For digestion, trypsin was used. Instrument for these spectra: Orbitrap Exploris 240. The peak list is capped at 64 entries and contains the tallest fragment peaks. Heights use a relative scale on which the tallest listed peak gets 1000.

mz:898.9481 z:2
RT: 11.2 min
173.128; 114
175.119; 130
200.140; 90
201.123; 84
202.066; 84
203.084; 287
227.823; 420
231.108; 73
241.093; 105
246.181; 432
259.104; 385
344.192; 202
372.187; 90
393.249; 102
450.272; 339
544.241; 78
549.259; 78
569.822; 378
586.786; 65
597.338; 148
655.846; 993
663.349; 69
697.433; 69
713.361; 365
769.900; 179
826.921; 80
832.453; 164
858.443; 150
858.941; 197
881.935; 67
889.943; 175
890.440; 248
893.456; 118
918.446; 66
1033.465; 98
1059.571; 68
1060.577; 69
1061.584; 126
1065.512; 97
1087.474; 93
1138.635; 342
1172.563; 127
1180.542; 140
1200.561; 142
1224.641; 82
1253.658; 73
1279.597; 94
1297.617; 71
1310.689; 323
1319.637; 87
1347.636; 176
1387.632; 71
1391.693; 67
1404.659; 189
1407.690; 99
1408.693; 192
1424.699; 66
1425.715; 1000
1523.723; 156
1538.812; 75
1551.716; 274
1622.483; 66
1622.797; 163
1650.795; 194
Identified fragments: {"246.181": "y2", "393.249": "y3", "450.272": "y4", "597.338": "y5", "1138.635": "y10", "569.822": "y10++", "1253.658": "y11", "1310.689": "y12", "655.846": "y12++", "1425.715": "y13", "713.361": "y13++", "1538.812": "y14", "769.900": "y14++", "826.921": "y15++", "259.104": "b3", "372.187": "b4", "544.241": "b6", "1087.474": "b11", "1200.561": "b12", "1347.636": "b13", "1404.659": "b14", "1551.716": "b15", "1650.795": "b16", "1407.690": "y13-H2O", "1408.693": "y13-NH3", "241.093": "b3-H2O", "1387.632": "b14-NH3", "231.108": "a3", "344.192": "a4", "1172.563": "a12", "1319.637": "a13", "1523.723": "a15", "1622.797": "a16", "889.943": "precursor-H2O++", "890.440": "precursor-NH3++"}
Rank 1: GSNLN[+0.9840]GDTGRNIFGFVK
Reliability: 99%
Modifications: deamidation on N5 | Theoretical neutral mass: 1795.8853 Da | Mass error: -2.0 ppm | Matched intensity: 71% | Bond coverage: 12 of 16 | Measured neutral mass: 1795.882 Da | Order not fixed by the main ion series: G1-S2, T8-N11